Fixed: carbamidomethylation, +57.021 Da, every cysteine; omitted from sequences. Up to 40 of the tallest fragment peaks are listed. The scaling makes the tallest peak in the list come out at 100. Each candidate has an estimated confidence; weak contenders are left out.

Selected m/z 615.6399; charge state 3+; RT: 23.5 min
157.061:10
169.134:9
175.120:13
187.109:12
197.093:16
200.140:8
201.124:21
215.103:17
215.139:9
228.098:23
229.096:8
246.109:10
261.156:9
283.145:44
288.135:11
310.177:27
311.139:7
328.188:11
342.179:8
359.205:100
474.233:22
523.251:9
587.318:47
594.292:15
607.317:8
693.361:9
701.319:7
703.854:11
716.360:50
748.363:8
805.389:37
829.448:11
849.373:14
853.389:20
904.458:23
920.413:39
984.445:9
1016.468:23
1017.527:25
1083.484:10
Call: TNKESLDGGNLELDPSR (highly likely)
PTMs: none; Elemental formula: C75H125N23O31; Theoretical neutral mass: 1843.8912 Da; Precursor mass error: +3.6 ppm
Fragment annotation: 175.120 (y1), 359.205 (y3), 474.233 (y4), 587.318 (y5), 716.360 (y6), 829.448 (y7), 1016.468 (b10), 342.179 (y3-NH3), 229.096 (int(GGN))

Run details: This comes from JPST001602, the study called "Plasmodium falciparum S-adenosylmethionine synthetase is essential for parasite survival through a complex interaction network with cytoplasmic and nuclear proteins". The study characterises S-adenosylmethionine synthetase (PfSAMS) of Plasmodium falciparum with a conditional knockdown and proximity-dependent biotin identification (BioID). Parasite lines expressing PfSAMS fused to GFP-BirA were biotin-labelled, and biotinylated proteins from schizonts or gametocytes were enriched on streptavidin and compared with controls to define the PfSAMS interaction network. The peptides result from digestion with trypsin. MS2 fragmentation method: HCD.